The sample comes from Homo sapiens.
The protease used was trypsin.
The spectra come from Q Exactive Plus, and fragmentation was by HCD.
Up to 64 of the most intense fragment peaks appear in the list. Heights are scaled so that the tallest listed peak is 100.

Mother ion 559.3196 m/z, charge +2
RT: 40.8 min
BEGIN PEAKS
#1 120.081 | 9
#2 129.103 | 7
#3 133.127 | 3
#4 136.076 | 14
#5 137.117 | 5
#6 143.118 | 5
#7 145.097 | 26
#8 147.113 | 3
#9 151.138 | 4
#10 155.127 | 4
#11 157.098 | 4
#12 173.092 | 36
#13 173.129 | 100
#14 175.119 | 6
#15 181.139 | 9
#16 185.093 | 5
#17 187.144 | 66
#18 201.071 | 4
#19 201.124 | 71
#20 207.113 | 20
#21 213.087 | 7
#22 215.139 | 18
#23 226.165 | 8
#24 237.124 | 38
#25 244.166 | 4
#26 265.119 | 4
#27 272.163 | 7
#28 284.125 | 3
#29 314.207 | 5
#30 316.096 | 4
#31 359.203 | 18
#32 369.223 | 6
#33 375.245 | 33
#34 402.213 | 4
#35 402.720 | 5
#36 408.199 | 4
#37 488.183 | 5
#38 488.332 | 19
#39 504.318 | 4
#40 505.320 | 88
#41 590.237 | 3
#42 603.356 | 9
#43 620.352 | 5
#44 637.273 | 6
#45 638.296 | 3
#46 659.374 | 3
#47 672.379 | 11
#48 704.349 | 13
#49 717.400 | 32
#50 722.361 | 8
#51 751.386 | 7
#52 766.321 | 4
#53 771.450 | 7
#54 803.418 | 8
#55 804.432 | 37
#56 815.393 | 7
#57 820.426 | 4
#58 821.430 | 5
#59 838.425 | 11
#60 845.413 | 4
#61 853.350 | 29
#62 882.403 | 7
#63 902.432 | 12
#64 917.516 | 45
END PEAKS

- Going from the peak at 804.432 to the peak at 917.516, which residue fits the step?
  The spacing comes out at 113.084. That corresponds to leucine or isoleucine (L/I), residue mass 113.084.

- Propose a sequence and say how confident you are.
  TVISPDPNLR[Label:13C(6)]
Assignment confidence: 0.99

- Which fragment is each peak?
  internal-SP-CO at 157.098, a2 at 173.129, y1 at 181.139, internal-SP at 185.093, b2 at 201.124, internal-PD at 213.087, b3 at 314.207, y6++ at 359.203, y7++ at 402.720, y4 at 505.320, y5 at 620.352, y6 at 717.400, y7 at 804.432, y8 at 917.516